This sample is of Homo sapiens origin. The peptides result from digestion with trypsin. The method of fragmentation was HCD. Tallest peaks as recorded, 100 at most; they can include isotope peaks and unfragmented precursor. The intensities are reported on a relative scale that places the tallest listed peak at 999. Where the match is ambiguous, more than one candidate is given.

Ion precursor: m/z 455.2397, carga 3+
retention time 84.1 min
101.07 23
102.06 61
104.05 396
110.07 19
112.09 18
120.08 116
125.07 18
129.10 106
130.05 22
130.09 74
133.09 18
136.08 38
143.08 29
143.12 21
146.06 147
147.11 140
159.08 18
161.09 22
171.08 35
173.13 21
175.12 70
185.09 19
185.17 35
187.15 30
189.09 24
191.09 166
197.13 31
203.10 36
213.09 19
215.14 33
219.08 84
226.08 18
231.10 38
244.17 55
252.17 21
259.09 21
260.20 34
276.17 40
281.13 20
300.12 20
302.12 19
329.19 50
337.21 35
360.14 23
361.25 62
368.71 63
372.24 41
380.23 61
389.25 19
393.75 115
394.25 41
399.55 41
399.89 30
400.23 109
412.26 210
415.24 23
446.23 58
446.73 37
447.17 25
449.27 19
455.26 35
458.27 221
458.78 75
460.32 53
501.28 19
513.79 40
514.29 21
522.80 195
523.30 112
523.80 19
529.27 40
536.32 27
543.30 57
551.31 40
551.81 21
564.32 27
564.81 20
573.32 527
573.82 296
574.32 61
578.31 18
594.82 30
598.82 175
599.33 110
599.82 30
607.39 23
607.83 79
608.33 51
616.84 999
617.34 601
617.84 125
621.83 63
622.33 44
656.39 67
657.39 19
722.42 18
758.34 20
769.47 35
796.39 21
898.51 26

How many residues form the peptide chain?
It contains 11 residues.

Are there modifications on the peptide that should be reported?
None to report.

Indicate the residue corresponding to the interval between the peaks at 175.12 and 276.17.
The match is threonine (T): gap 101.05, residue mass 101.05.

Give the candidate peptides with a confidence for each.
MSTEEIIQRTR
Confidence: 99%

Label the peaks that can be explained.
- 616.84: y10++
- 617.34: y10++ M+1
- 573.32: y9++
- 104.05: Imm-M
- 573.82: y9++ M+1
- 458.27: y7++
- 522.80: y8++
- 191.09: a2
- 617.84: y10++ M+2
- 393.75: y6++
- 523.30: y8++ M+1
- 219.08: b2
- 607.83: y10-H2O++
- 458.78: y7++ M+1
- 175.12: y1
- 656.39: y5-NH3
- 102.06: Imm-E
- 574.32: y9++ M+2
- 543.30: y4-NH3
- 608.33: y10-H2O++ M+1
- 394.25: y6++ M+1
- 276.17: y2
- 513.79: y8-H2O++
- 231.10: int. TE
- 203.10: int. TE-CO
- 171.08: int. ST-H2O
- 337.21: y5++
- 769.47: y6-NH3
- 564.32: y9-H2O++
- 898.51: y7-NH3
- 447.17: int. STEE
- 189.09: int. ST
- 360.14: int. TEE
- 415.24: y3-NH3
- 101.07: Imm-Q
- 161.09: int. ST-CO
- 259.09: int. EE
- 514.29: y8-H2O++ M+1
- 564.81: y9-H2O++ M+1
- 657.39: y5-NH3 M+1
- 449.27: y7-H2O++
- 302.12: b3-H2O
- 213.09: int. TE-H2O
- 523.80: y8++ M+2
- 112.09: Imm-R-NH3
Another precursor seems to contribute: RTAAENDFVTLK, 3+, precursor 455.58. Ions: y1 147.11, y2 260.20, b3 329.19, y3 361.25, b4 400.23, y4 460.32, y6 722.42, b7 758.34